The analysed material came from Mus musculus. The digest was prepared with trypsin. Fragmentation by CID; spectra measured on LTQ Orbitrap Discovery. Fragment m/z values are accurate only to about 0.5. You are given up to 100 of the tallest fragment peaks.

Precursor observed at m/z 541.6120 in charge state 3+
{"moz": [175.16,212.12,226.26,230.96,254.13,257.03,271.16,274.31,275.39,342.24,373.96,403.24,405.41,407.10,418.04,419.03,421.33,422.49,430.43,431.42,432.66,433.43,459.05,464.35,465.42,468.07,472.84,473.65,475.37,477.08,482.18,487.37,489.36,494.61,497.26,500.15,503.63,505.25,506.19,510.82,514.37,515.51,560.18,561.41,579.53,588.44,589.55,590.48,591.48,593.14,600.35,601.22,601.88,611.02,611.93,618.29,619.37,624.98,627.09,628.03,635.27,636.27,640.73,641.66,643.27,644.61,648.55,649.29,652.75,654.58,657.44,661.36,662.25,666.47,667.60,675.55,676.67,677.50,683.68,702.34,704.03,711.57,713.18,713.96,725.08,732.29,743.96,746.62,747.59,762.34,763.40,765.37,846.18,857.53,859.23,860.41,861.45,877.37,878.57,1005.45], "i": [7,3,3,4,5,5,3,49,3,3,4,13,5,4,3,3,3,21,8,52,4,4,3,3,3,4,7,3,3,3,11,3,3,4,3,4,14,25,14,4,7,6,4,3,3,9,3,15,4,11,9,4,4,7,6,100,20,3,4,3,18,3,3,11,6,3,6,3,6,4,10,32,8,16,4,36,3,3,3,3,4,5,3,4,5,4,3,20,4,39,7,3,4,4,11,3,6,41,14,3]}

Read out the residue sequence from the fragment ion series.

Taking the precursor at m/z 541.6120 with its charge of 3+, we get a neutral mass of 1621.814 Da.

y ions read from the C-terminal end; the starting point is water plus a proton (19.018):
y1 175.16: +156.14 = R
y2 274.31: +99.15 = V
y3 403.24: +128.93 = E
y5 661.36: +258.12 = maybe E + E
y6 762.34: +100.98 = T
y7 877.37: +115.03 = D
y8 1005.45: +128.08 = K/Q
The last y ion falls 617.37 short of MH+, which corresponds to a gap that this step does not resolve

In the b series, reading runs from the N-terminus and begins at a proton (1.007):
b2 271.16: +270.15 = possibly N + R (order not shown)
b4 505.25: +234.09 = possibly A + Y, or F + S, or H + P, or M(+15.99) + S (order not shown)
b5 618.29: +113.04 = L/I
b7 861.45: +243.16 = possibly D + K/Q, or E + N, or G + W, or R + S (order not shown)

That gives [270.15][234.09]L(K/Q)DT[258.12]EVR; these steps do not settle the rest. Leu and Ile weigh the same, so both are written L.

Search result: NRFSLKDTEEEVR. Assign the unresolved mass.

- NR: calculated 270.144, observed 270.15
- FS: calculated 234.100, observed 234.09
- EE: calculated 258.085, observed 258.12
The peptide's calculated mass is 1621.806 Da.

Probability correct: 99%
Peak assignments:
175.16 → y1+
254.13 → b2-NH3+
271.16 → b2+
274.31 → y2+
403.24 → y3+
422.49 → b7-H2O++
431.42 → b7++
482.18 → b8++
503.63 → y12+++ or y8++
505.25 → b4+
600.35 → b5-H2O+
601.22 → b5-H2O+ M+1
618.29 → b5+
619.37 → b5+ M+1
643.27 → y5-H2O+
661.36 → y5+
662.25 → y5+ M+1
666.47 → b11-H2O++
675.55 → b11++
762.34 → y6+
763.40 → y6+ M+1
861.45 → b7+
877.37 → y7+
1005.45 → y8+